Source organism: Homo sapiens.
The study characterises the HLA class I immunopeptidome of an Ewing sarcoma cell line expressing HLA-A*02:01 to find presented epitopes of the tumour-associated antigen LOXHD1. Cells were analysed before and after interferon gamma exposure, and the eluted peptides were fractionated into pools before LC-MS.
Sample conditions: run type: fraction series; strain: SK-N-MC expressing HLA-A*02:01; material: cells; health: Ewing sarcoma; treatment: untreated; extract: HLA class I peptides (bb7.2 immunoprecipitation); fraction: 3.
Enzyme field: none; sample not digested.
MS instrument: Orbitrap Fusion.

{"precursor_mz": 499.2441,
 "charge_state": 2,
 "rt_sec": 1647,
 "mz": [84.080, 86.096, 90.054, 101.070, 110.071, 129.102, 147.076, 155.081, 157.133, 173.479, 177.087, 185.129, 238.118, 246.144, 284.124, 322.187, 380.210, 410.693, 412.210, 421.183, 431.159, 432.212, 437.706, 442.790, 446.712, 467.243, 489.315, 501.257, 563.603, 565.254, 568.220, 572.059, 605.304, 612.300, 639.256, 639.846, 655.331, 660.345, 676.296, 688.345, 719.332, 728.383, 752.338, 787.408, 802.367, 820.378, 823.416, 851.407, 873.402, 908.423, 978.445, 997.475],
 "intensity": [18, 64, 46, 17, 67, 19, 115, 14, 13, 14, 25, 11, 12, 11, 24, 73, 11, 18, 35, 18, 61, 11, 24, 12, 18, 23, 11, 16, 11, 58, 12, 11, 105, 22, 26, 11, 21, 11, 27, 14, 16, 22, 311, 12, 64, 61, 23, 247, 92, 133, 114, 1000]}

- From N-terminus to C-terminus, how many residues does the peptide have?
  10 amino acid residues.

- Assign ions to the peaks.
  - 90.054: y1
- 147.076: y2
- 246.144: y3
- 676.296: y7
- 185.129: b2
- 322.187: b3
- 605.304: b6
- 752.338: b7
- 851.407: b8
- 908.423: b9
- 612.300: y7-CH4SO
- 787.408: b8-CH4SO
- 157.133: a2
- 823.416: a8
- 467.243: precursor-CH4SO 2+
- 997.475: precursor
- 284.124: PGE internal
- 421.183: HPGE internal
- 431.159: PGEM[Oxidation] internal
- 86.096: L/I immonium
- 110.071: H immonium

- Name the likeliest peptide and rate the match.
  IAHPGEM[Oxidation]VGA - 99%

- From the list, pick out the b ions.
  b2, b3, b6, b7, b8 and b9.

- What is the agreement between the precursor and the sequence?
  Error in ppm: +3.8 (calculated m/z 499.2422).